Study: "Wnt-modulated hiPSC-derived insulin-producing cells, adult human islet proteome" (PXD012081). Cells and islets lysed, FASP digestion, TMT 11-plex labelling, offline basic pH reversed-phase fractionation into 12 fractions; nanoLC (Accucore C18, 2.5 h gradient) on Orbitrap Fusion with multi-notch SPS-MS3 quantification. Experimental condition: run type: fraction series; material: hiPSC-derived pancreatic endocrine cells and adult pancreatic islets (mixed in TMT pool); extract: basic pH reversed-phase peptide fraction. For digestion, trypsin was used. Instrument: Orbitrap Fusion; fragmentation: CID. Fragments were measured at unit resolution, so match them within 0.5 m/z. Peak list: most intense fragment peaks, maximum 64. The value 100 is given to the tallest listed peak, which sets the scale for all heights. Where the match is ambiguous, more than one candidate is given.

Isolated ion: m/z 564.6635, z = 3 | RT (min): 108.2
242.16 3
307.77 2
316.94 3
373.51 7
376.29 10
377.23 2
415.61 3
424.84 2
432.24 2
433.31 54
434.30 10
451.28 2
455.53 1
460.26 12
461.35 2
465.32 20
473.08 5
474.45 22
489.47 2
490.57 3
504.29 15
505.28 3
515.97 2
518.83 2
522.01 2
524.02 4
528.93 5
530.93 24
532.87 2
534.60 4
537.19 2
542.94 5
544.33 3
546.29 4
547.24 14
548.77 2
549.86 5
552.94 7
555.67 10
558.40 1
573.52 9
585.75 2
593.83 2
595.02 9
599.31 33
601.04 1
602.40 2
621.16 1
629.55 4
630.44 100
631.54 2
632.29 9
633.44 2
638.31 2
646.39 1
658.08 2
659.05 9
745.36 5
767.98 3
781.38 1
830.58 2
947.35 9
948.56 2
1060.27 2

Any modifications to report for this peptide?
Yes, this peptide carries a TMT 6/10/11-plex tag on the N-terminus, oxidation on M4 and a TMT 6/10/11-plex tag on K11.

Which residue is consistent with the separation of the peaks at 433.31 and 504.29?
The observed gap, 70.98, agrees with the residue mass of alanine (A), 71.04.

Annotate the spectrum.
373.51 [y5^2], 376.29 [y1], 377.23 [y1 M+1], 415.61 [b5-H2O^2], 424.84 [b5^2], 433.31 [y2], 434.30 [y2 M+1], 465.32 [b6-H2O^2], 474.45 [b6^2], 504.29 [y3], 505.28 [y3 M+1], 530.93 [b7^2], 547.24 [y8^2], 585.75 [b8-H2O^2], 595.02 [b8^2 or y9-NH3^2], 630.44 [b9^2], 632.29 [y4], 633.44 [y4 M+1], 659.05 [b10^2 or y10-NH3^2], 745.36 [y5], 947.35 [b6]

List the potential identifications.
[TMT6plex]-EQLM[Oxidation]TVLQAGK[TMT6plex]
Confidence in the match: confident
Alternatives: -

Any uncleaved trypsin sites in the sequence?
There are none.

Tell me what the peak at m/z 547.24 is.
Peak at m/z 547.24, assigned y8^2: the last 8 residues (MTVLQAGK), charge 2+.

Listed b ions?
b5, b6, b7 and b9.